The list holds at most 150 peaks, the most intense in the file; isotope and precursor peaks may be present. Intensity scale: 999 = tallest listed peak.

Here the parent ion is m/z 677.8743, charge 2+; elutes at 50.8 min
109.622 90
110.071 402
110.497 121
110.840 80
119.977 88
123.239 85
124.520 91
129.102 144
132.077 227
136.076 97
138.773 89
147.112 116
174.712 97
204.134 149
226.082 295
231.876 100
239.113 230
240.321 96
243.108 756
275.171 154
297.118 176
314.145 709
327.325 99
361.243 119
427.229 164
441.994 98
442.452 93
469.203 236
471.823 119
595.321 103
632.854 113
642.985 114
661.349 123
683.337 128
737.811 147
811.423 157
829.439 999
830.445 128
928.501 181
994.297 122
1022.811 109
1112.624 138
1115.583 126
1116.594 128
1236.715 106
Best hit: NQALVPAGGADLTK, high
Modified residues: none
Calculated mass: 1353.7252 Da
Precursor error: +6.5 ppm
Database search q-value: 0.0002
Protein: non-specific serine/threonine protein kinase (zmp:0000000881, A0A671Y3S1)
Species: Sparus aurata
Observed mass: 1353.734 Da
Residues the ladder does not order: N1-Q2, P6-A7, G8-D11, L12-T13
Peak identities: y9 (829.439), b2 (243.108), b3 (314.145), b2-NH3 (226.082), internal PAGGAD (469.203), y10 (928.501), b3-NH3 (297.118), b4 (427.229), y9-H2O (811.423), y1-H2O (129.102), y12 (1112.624), y9 iso1 (830.445), y7 (661.349), y3 (361.243), y1 (147.112)

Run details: Source organism: Sparus aurata. Sample conditions: material: skin mucus; treatment: hypoxia. Cleavage enzyme: trypsin. Spectrometer: Q Exactive.